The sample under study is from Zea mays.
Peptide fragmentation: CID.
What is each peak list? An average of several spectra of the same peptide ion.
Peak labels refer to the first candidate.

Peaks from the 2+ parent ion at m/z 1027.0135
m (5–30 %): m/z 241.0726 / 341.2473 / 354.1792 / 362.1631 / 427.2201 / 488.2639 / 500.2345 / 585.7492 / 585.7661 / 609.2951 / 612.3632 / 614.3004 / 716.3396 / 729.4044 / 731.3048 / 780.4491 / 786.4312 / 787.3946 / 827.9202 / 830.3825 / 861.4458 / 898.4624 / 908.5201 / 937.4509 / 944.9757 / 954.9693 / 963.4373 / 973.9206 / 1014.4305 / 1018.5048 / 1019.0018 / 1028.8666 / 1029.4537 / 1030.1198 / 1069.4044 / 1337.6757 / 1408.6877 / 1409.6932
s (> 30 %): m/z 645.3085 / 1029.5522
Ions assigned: 362.1631 y(3), 645.3085 y(6), 716.3396 y(7), 787.3946 y(8), 341.2473 b(3), 612.3632 b(6), 780.4491 b(8), 908.5201 b(9), 1337.6757 b(13), 1408.6877 b(14), 1014.4305 y(10)-NH3, 944.9757 b(19)-H2O++, 1018.5048 prec-NH3++, 1409.6932 b(14) 13C
Candidate sequences:
1. KIVAAEPAQNEDAAPVSSQQ	90%
Elemental formula: C86H141N25O33
Monoisotopic mass: 2052.0124 Da
Cleavages seen: 8 of 19
Order taken from the database: K1-V3, A4-E6, P7-A8, N10-D12, P15-S17, S18-Q20